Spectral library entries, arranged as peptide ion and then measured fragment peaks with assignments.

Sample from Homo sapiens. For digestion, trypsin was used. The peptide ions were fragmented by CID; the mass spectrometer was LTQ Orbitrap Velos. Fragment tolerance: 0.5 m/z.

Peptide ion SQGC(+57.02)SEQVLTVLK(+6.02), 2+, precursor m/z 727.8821
BEGIN PEAKS
productMz = 216.18 abundance = 7 ann = b2
productMz = 266.38 abundance = 11 ann = y2
productMz = 365.51 abundance = 11 ann = y3
productMz = 433.29 abundance = 7 ann = b4
productMz = 440.41 abundance = 5
productMz = 466.52 abundance = 44 ann = y4
productMz = 467.53 abundance = 7 ann = y4 13C
productMz = 579.58 abundance = 30 ann = y5
productMz = 586.64 abundance = 5
productMz = 611.65 abundance = 5
productMz = 612.55 abundance = 8
productMz = 613.57 abundance = 8
productMz = 620.39 abundance = 9
productMz = 621.25 abundance = 6
productMz = 633.71 abundance = 14
productMz = 662.22 abundance = 5
productMz = 673.77 abundance = 15
productMz = 678.71 abundance = 13 ann = y6
productMz = 684.69 abundance = 8 ann = y12²⁺
productMz = 692.88 abundance = 11
productMz = 693.55 abundance = 5
productMz = 695.35 abundance = 11
productMz = 696.27 abundance = 9
productMz = 697.52 abundance = 7
productMz = 701.42 abundance = 30
productMz = 702.06 abundance = 17
productMz = 709.41 abundance = 7
productMz = 710.43 abundance = 20
productMz = 711.23 abundance = 8
productMz = 718.36 abundance = 18
productMz = 719.30 abundance = 38 ann = precursor-H2O²⁺
productMz = 777.46 abundance = 5 ann = b7
productMz = 806.75 abundance = 20 ann = y7
productMz = 807.75 abundance = 5 ann = y7 13C
productMz = 823.52 abundance = 5
productMz = 858.55 abundance = 7 ann = b8-H2O
productMz = 859.52 abundance = 5
productMz = 876.54 abundance = 15 ann = b8
productMz = 877.54 abundance = 5 ann = b8 13C
productMz = 893.69 abundance = 7
productMz = 935.70 abundance = 17 ann = y8
productMz = 936.72 abundance = 8 ann = y8 13C
productMz = 950.70 abundance = 22
productMz = 951.70 abundance = 10
productMz = 971.42 abundance = 13
productMz = 972.56 abundance = 7
productMz = 989.59 abundance = 25 ann = b9
productMz = 990.61 abundance = 10 ann = b9 13C
productMz = 1022.77 abundance = 43 ann = y9
productMz = 1023.75 abundance = 15 ann = y9 13C
productMz = 1072.56 abundance = 5 ann = b10-H2O
productMz = 1073.67 abundance = 4
productMz = 1090.63 abundance = 10 ann = b10
productMz = 1171.60 abundance = 13 ann = b11-H2O
productMz = 1172.62 abundance = 7
productMz = 1182.70 abundance = 15 ann = y10
productMz = 1183.75 abundance = 6 ann = y10 13C
productMz = 1189.68 abundance = 10 ann = b11
productMz = 1190.64 abundance = 6 ann = b11 13C
productMz = 1239.70 abundance = 100 ann = y11
productMz = 1240.75 abundance = 46 ann = y11 13C
productMz = 1284.69 abundance = 5 ann = b12-H2O
productMz = 1302.77 abundance = 10 ann = b12
productMz = 1303.71 abundance = 6 ann = b12 13C
END PEAKS
Certainty: very strong, 99%

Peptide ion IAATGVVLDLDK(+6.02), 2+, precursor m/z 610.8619
BEGIN PEAKS
productMz = 382.53 abundance = 1
productMz = 412.57 abundance = 2
productMz = 426.57 abundance = 1
productMz = 478.58 abundance = 2
productMz = 494.87 abundance = 1
productMz = 495.55 abundance = 5 ann = b6-H2O
productMz = 496.55 abundance = 4
productMz = 497.71 abundance = 1
productMz = 504.09 abundance = 100
productMz = 509.84 abundance = 1
productMz = 513.51 abundance = 2
productMz = 518.85 abundance = 1
productMz = 525.54 abundance = 2
productMz = 553.70 abundance = 2
productMz = 554.57 abundance = 2 ann = y11²⁺
productMz = 555.52 abundance = 2
productMz = 565.64 abundance = 1
productMz = 566.50 abundance = 2
productMz = 567.48 abundance = 1
productMz = 588.86 abundance = 2
productMz = 589.77 abundance = 1
productMz = 592.78 abundance = 4
productMz = 593.62 abundance = 3
productMz = 594.72 abundance = 2
productMz = 595.77 abundance = 2
productMz = 596.57 abundance = 1
productMz = 598.52 abundance = 1
productMz = 599.21 abundance = 4
productMz = 601.31 abundance = 9
productMz = 602.10 abundance = 25 ann = precursor-H2O²⁺
productMz = 648.83 abundance = 1
productMz = 654.58 abundance = 4
productMz = 655.61 abundance = 1
productMz = 666.60 abundance = 1
productMz = 668.03 abundance = 2
productMz = 668.71 abundance = 3
productMz = 695.59 abundance = 2
productMz = 699.78 abundance = 4
productMz = 708.66 abundance = 4 ann = y6
productMz = 718.71 abundance = 1
productMz = 725.63 abundance = 10 ann = b8
productMz = 726.65 abundance = 2 ann = b8 13C
productMz = 729.81 abundance = 2
productMz = 773.40 abundance = 1
productMz = 791.87 abundance = 2
productMz = 792.86 abundance = 2
productMz = 795.69 abundance = 1
productMz = 796.69 abundance = 3
productMz = 800.84 abundance = 1
productMz = 801.84 abundance = 8
productMz = 802.71 abundance = 3
productMz = 807.71 abundance = 2 ann = y7
productMz = 808.81 abundance = 6
productMz = 809.71 abundance = 3
productMz = 814.74 abundance = 1
productMz = 823.78 abundance = 1
productMz = 838.67 abundance = 3
productMz = 839.75 abundance = 2
productMz = 864.71 abundance = 4 ann = y8
productMz = 965.72 abundance = 3 ann = y9
productMz = 1005.84 abundance = 1
productMz = 1006.76 abundance = 14
productMz = 1007.74 abundance = 4
productMz = 1036.75 abundance = 6 ann = y10
END PEAKS
Certainty: very strong, 99%

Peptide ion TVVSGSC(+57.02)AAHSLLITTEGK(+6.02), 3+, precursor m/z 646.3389
BEGIN PEAKS
productMz = 201.19 abundance = 3 ann = b2
productMz = 300.46 abundance = 2
productMz = 541.47 abundance = 2 ann = y5
productMz = 542.62 abundance = 1
productMz = 571.94 abundance = 2
productMz = 572.69 abundance = 2
productMz = 573.79 abundance = 1
productMz = 577.21 abundance = 2
productMz = 580.01 abundance = 11
productMz = 581.68 abundance = 1
productMz = 583.82 abundance = 1
productMz = 584.67 abundance = 1
productMz = 586.17 abundance = 4 ann = b12²⁺
productMz = 587.29 abundance = 1
productMz = 589.74 abundance = 1
productMz = 592.89 abundance = 1
productMz = 602.01 abundance = 1
productMz = 613.90 abundance = 3
productMz = 614.78 abundance = 2
productMz = 620.62 abundance = 1
productMz = 624.82 abundance = 2
productMz = 625.81 abundance = 1
productMz = 628.04 abundance = 3
productMz = 628.78 abundance = 4
productMz = 629.61 abundance = 2
productMz = 631.82 abundance = 1
productMz = 633.78 abundance = 4
productMz = 634.77 abundance = 4
productMz = 637.22 abundance = 12
productMz = 638.12 abundance = 5
productMz = 654.60 abundance = 3 ann = y6
productMz = 655.55 abundance = 1 ann = y6 13C
productMz = 699.25 abundance = 3 ann = b14²⁺
productMz = 703.90 abundance = 1
productMz = 729.90 abundance = 1
productMz = 730.77 abundance = 3
productMz = 747.80 abundance = 3 ann = y14²⁺
productMz = 749.89 abundance = 2
productMz = 767.71 abundance = 5 ann = y7
productMz = 768.72 abundance = 1 ann = y7 13C
productMz = 776.28 abundance = 11 ann = y15²⁺
productMz = 777.20 abundance = 1
productMz = 787.81 abundance = 1
productMz = 810.81 abundance = 3
productMz = 819.82 abundance = 31 ann = y16²⁺
productMz = 820.69 abundance = 4
productMz = 860.37 abundance = 5
productMz = 861.42 abundance = 1
productMz = 864.70 abundance = 1
productMz = 868.30 abundance = 5
productMz = 869.38 abundance = 100 ann = y17²⁺
productMz = 870.12 abundance = 16
productMz = 1044.72 abundance = 1
END PEAKS
Certainty: very strong, 99%

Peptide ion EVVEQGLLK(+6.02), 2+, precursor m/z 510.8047
BEGIN PEAKS
productMz = 173.23 abundance = 6
productMz = 201.22 abundance = 8 ann = a2
productMz = 229.27 abundance = 9 ann = b2
productMz = 263.34 abundance = 80
productMz = 264.41 abundance = 6
productMz = 266.41 abundance = 11 ann = y2
productMz = 282.38 abundance = 10
productMz = 310.42 abundance = 18 ann = b3-H2O
productMz = 357.38 abundance = 6
productMz = 376.47 abundance = 35
productMz = 395.48 abundance = 6
productMz = 396.99 abundance = 48 ann = y7²⁺
productMz = 420.67 abundance = 7
productMz = 436.53 abundance = 28 ann = y4
productMz = 439.38 abundance = 17 ann = b4-H2O
productMz = 444.31 abundance = 5
productMz = 448.01 abundance = 10
productMz = 474.71 abundance = 5
productMz = 477.67 abundance = 7
productMz = 478.65 abundance = 8
productMz = 480.72 abundance = 5
productMz = 486.58 abundance = 11
productMz = 488.72 abundance = 10
productMz = 489.60 abundance = 6
productMz = 492.29 abundance = 16
productMz = 493.27 abundance = 25
productMz = 494.69 abundance = 6
productMz = 495.57 abundance = 10
productMz = 496.63 abundance = 6
productMz = 498.12 abundance = 14
productMz = 498.98 abundance = 17
productMz = 501.21 abundance = 64
productMz = 501.93 abundance = 100 ann = precursor-H2O²⁺
productMz = 504.28 abundance = 34
productMz = 564.51 abundance = 29 ann = y5
productMz = 567.56 abundance = 13
productMz = 571.09 abundance = 8
productMz = 590.29 abundance = 19
productMz = 614.69 abundance = 33
productMz = 615.53 abundance = 14
productMz = 624.45 abundance = 7 ann = b6-H2O
productMz = 643.27 abundance = 7
productMz = 644.14 abundance = 6
productMz = 644.99 abundance = 6
productMz = 656.75 abundance = 8
productMz = 665.70 abundance = 100
productMz = 666.58 abundance = 16
productMz = 671.32 abundance = 59
productMz = 672.11 abundance = 21
productMz = 676.53 abundance = 6 ann = y6-NH3
productMz = 679.67 abundance = 5
productMz = 680.66 abundance = 7
productMz = 692.67 abundance = 5
productMz = 693.57 abundance = 46 ann = y6
productMz = 709.59 abundance = 6
productMz = 714.83 abundance = 28
productMz = 715.58 abundance = 12
productMz = 719.70 abundance = 8
productMz = 720.59 abundance = 6
productMz = 737.45 abundance = 16 ann = b7-H2O
productMz = 792.62 abundance = 30 ann = y7
productMz = 793.53 abundance = 5 ann = y7 13C
productMz = 807.55 abundance = 7
productMz = 850.58 abundance = 16 ann = b8-H2O
END PEAKS
Certainty: very strong, 99%

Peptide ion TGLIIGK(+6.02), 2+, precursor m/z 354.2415
BEGIN PEAKS
productMz = 131.16 abundance = 3 ann = a2
productMz = 159.15 abundance = 12 ann = b2
productMz = 185.31 abundance = 3
productMz = 187.22 abundance = 29
productMz = 199.26 abundance = 4
productMz = 201.26 abundance = 3
productMz = 210.24 abundance = 9 ann = y2
productMz = 215.24 abundance = 47
productMz = 216.25 abundance = 5
productMz = 227.29 abundance = 10
productMz = 229.32 abundance = 4
productMz = 244.36 abundance = 3
productMz = 246.46 abundance = 3
productMz = 247.30 abundance = 5
productMz = 272.31 abundance = 21 ann = b3
productMz = 275.40 abundance = 6
productMz = 277.30 abundance = 3
productMz = 322.24 abundance = 9
productMz = 323.45 abundance = 23 ann = y3
productMz = 331.69 abundance = 3
productMz = 332.64 abundance = 7
productMz = 334.54 abundance = 3
productMz = 335.53 abundance = 4
productMz = 336.45 abundance = 11
productMz = 337.55 abundance = 4
productMz = 339.65 abundance = 8
productMz = 342.65 abundance = 5
productMz = 344.77 abundance = 17
productMz = 345.58 abundance = 72 ann = precursor-H2O²⁺
productMz = 346.38 abundance = 8
productMz = 347.80 abundance = 24
productMz = 348.56 abundance = 27
productMz = 362.40 abundance = 3
productMz = 374.24 abundance = 3
productMz = 380.77 abundance = 4
productMz = 385.34 abundance = 15 ann = b4
productMz = 390.69 abundance = 3
productMz = 391.58 abundance = 3
productMz = 399.73 abundance = 5
productMz = 416.64 abundance = 3
productMz = 417.57 abundance = 5
productMz = 423.05 abundance = 15
productMz = 429.48 abundance = 3
productMz = 430.49 abundance = 7
productMz = 436.49 abundance = 43 ann = y4
productMz = 437.53 abundance = 7 ann = y4 13C
productMz = 442.13 abundance = 5
productMz = 446.29 abundance = 4
productMz = 449.20 abundance = 3
productMz = 460.38 abundance = 8
productMz = 461.42 abundance = 4
productMz = 473.50 abundance = 5
productMz = 474.63 abundance = 6
productMz = 479.45 abundance = 9
productMz = 480.41 abundance = 6
productMz = 481.41 abundance = 10
productMz = 492.39 abundance = 100
productMz = 493.41 abundance = 25
productMz = 494.44 abundance = 8
productMz = 498.41 abundance = 4 ann = b5
productMz = 549.45 abundance = 37 ann = y5
productMz = 593.45 abundance = 5
productMz = 606.52 abundance = 12 ann = y6
productMz = 607.50 abundance = 3 ann = y6 13C
END PEAKS
Certainty: very strong, 98%

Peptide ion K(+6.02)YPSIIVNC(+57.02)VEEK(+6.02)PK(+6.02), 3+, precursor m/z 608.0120
BEGIN PEAKS
productMz = 298.40 abundance = 4
productMz = 345.45 abundance = 4
productMz = 451.13 abundance = 7
productMz = 493.10 abundance = 12
productMz = 494.30 abundance = 3
productMz = 500.54 abundance = 5
productMz = 508.58 abundance = 4
productMz = 540.79 abundance = 7
productMz = 541.52 abundance = 4
productMz = 557.64 abundance = 6
productMz = 563.53 abundance = 3
productMz = 571.73 abundance = 3
productMz = 572.61 abundance = 4
productMz = 575.51 abundance = 12
productMz = 576.50 abundance = 9
productMz = 577.61 abundance = 3
productMz = 581.26 abundance = 4
productMz = 583.35 abundance = 5
productMz = 585.67 abundance = 6
productMz = 586.56 abundance = 7
productMz = 587.69 abundance = 4
productMz = 589.59 abundance = 13
productMz = 590.51 abundance = 10
productMz = 591.53 abundance = 4
productMz = 592.62 abundance = 10
productMz = 593.62 abundance = 5
productMz = 594.91 abundance = 4
productMz = 595.80 abundance = 9
productMz = 596.63 abundance = 6
productMz = 597.73 abundance = 7
productMz = 598.67 abundance = 46
productMz = 599.53 abundance = 18
productMz = 601.41 abundance = 6
productMz = 638.66 abundance = 3
productMz = 639.55 abundance = 18
productMz = 640.56 abundance = 5
productMz = 642.59 abundance = 4
productMz = 649.34 abundance = 5
productMz = 680.73 abundance = 5
productMz = 681.40 abundance = 3
productMz = 682.74 abundance = 6
productMz = 692.55 abundance = 3
productMz = 703.24 abundance = 5
productMz = 708.70 abundance = 3
productMz = 716.80 abundance = 4
productMz = 717.71 abundance = 3
productMz = 738.64 abundance = 3
productMz = 743.72 abundance = 3
productMz = 754.78 abundance = 3
productMz = 763.28 abundance = 100 ann = y13²⁺
productMz = 764.07 abundance = 7
productMz = 764.77 abundance = 3
productMz = 776.74 abundance = 4
productMz = 786.86 abundance = 4
productMz = 825.84 abundance = 4
productMz = 844.78 abundance = 50 ann = y14²⁺
productMz = 845.64 abundance = 5
productMz = 850.25 abundance = 3
productMz = 853.57 abundance = 5
productMz = 854.71 abundance = 3
productMz = 900.62 abundance = 4
productMz = 952.66 abundance = 4
productMz = 999.60 abundance = 5
productMz = 1000.62 abundance = 3
END PEAKS
Certainty: strong, 90%